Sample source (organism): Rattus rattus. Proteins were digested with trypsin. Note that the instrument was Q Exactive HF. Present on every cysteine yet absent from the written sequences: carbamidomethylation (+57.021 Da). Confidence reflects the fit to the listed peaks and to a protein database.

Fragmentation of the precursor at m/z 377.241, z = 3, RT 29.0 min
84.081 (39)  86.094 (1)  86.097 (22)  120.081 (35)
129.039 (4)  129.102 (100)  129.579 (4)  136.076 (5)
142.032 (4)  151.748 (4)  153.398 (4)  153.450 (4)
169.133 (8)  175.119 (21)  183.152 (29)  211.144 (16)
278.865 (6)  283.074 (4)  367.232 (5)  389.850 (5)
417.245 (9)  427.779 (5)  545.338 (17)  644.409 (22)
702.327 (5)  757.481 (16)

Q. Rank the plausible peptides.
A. FKPLVKLER (99%)

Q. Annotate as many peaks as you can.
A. 84.081 -> K-NH3 immonium; 86.097 -> L/I immonium; 120.081 -> F immonium; 175.119 -> y1; 417.245 -> y3; 427.779 -> y7^2; 545.338 -> y4; 644.409 -> y5; 757.481 -> y6

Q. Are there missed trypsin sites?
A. Missed sites: 1, after K6.